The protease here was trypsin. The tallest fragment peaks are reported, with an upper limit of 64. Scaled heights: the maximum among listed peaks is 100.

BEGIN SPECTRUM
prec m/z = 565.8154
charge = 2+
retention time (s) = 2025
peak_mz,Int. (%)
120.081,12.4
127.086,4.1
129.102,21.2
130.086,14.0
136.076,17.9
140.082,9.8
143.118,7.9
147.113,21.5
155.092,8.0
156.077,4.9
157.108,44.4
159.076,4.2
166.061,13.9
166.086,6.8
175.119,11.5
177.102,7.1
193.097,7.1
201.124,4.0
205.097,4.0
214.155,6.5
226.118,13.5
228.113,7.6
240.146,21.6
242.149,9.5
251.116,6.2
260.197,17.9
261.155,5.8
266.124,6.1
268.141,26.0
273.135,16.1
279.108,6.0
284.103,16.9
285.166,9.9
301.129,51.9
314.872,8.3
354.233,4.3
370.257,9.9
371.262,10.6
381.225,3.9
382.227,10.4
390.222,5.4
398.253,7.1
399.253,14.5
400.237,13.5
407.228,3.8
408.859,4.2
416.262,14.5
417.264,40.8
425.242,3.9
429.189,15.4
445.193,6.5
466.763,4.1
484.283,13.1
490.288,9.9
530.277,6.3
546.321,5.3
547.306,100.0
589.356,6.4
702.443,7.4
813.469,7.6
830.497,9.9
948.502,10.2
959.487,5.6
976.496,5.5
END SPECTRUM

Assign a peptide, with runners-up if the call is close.
YHQIVTELK (prob. 99%)

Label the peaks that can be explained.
{"y1": 147.113, "y2": 260.197, "y4": 490.288, "y5": 589.356, "y6": 702.443, "y7": 830.497, "y8^2": 484.283, "b2": 301.129, "b3": 429.189, "y1-H2O": 129.102, "y1-NH3": 130.086, "y7-NH3": 813.469, "a2": 273.135, "immonium Y": 136.076}

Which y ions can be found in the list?
y1, y2, y4, y5, y6, y7 and y8.

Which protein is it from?
5-methyltetrahydropteroyltriglutamate--homocysteine methyltransferase (metE, A0A918PYZ1, Echinicola pacifica), residues 82 to 90.

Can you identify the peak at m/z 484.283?
Ion y8^2 is the peak at m/z 484.283: the last 8 residues (HQIVTELK), charge 2+.